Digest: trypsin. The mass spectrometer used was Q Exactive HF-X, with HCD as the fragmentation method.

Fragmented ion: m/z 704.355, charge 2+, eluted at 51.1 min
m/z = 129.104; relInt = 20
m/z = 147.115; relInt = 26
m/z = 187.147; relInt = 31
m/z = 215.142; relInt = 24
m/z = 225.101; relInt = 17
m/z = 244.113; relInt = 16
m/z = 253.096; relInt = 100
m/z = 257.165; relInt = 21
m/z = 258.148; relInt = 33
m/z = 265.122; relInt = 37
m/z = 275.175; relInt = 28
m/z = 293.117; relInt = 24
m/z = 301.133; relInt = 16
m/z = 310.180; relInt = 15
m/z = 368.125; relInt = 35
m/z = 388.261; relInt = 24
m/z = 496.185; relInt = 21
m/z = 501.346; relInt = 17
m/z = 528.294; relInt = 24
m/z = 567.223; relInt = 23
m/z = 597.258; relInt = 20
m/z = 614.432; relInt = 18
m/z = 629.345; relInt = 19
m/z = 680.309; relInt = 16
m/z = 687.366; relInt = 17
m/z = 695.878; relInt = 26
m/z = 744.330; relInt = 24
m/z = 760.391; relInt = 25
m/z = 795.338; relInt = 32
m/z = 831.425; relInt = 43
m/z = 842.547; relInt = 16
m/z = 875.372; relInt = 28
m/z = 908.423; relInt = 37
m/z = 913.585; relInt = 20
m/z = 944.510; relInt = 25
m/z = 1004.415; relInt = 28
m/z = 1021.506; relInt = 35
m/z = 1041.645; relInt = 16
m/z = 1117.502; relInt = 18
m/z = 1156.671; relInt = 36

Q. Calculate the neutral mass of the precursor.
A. The calculation (m/z − 1.00728) × 2 returns 1406.695 Da.

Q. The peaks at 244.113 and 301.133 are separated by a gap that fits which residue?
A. The peaks are 57.020 apart, matching glycine (G) with residue mass 57.021.

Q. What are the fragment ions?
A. 528.294 (y5); 629.345 (y6 +T); 760.391 (y7 +M); 831.425 (y8 +A); 944.510 (y9 +L); 244.113 (b2 +GW); 301.133 (b3 +G)

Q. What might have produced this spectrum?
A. {"GWGYLAMTPGQAR": 0.99}
Probably co-isolated: DHDQAIDILLQK (2+, m/z 704.89): 147.115 (y1); 253.096 (b2); 275.175 (y2); 368.125 (b3); 388.261 (y3); 496.185 (b4); 501.346 (y4); 567.223 (b5); 614.432 (y5); 680.309 (b6); 795.338 (b7); 842.547 (y7); 908.423 (b8); 913.585 (y8); 1021.506 (b9); 1041.645 (y9); 1156.671 (y10)